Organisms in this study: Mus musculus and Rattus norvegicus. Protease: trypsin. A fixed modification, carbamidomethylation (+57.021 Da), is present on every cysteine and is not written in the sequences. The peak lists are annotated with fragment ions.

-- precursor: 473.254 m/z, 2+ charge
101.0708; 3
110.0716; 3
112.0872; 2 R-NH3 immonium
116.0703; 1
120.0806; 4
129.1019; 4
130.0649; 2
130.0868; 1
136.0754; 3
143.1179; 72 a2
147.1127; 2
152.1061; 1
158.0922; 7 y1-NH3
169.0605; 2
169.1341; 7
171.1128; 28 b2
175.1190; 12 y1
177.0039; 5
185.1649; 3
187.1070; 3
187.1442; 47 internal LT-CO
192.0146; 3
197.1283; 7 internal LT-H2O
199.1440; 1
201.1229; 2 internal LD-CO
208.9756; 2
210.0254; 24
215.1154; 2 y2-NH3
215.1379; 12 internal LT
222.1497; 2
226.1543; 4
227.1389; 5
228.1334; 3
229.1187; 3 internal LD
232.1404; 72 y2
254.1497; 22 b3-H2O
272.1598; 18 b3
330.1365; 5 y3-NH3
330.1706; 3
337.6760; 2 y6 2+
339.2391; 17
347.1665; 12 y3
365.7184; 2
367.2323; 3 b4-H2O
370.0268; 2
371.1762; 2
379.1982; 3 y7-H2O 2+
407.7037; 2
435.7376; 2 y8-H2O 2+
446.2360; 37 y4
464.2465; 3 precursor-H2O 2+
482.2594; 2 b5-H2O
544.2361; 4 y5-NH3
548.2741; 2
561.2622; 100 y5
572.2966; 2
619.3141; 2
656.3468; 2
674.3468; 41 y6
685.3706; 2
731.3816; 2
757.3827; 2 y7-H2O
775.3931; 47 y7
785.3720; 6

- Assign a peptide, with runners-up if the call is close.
  GLTLDVDGR
ID confidence: 99%
Runners-up: none in contention

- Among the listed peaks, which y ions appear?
  y1, y2, y3, y4, y5, y6 and y7.

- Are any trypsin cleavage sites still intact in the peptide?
  No site was missed.